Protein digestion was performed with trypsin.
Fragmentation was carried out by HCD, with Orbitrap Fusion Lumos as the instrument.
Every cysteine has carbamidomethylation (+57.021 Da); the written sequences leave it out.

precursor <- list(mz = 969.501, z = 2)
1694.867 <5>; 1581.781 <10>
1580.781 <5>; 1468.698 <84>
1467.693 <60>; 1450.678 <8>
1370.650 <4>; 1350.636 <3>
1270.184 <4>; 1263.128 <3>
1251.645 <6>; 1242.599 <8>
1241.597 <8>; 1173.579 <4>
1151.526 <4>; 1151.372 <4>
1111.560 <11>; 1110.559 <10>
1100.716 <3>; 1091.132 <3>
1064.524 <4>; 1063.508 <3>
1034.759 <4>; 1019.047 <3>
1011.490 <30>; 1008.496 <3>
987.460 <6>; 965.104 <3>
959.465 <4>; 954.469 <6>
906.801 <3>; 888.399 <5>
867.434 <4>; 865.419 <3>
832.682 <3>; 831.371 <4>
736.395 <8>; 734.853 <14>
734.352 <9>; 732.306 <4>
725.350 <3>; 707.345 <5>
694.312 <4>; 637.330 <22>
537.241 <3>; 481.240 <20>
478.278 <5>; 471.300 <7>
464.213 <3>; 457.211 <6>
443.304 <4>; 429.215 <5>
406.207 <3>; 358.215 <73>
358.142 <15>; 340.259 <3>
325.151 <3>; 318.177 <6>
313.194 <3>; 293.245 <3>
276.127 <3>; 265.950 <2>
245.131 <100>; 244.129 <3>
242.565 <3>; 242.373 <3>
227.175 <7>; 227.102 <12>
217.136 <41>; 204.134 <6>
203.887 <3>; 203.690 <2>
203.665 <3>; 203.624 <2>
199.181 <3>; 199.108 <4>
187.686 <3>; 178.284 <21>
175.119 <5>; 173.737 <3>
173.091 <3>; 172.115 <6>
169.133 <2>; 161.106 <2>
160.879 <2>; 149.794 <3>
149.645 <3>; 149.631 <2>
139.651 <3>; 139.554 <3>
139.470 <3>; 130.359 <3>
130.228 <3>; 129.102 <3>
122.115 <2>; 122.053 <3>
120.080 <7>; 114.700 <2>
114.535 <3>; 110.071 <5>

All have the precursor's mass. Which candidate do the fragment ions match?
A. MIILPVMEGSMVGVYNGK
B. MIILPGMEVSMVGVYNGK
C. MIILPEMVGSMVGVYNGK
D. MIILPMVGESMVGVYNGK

C
Matches (b and y ions) = 15 for A, 14 for B, 17 for C and 14 for D.

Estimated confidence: 99%
Ion assignments:
129.102 → y1-H2O
199.108 → int. PE-CO
199.181 → int. II-CO
204.134 → y2
217.136 → a2
227.102 → int. PE
227.175 → int. II
244.129 → int. VGS
245.131 → b2
318.177 → y3
340.259 → int. IIL
358.142 → int. PEM
358.215 → b3
443.304 → a4
457.211 → int. PEMV
464.213 → y4-NH3
471.300 → b4
481.240 → y4
637.330 → y6
725.350 → y14-H2O²⁺
734.352 → y14²⁺
734.853 → y14²⁺ iso1
736.395 → y7
867.434 → y8
954.469 → y9
1011.490 → y10
1110.559 → y11
1111.560 → y11 iso1
1241.597 → y12
1242.599 → y12 iso1
1370.650 → y13
1450.678 → y14-NH3
1467.693 → y14
1468.698 → y14 iso1
1580.781 → y15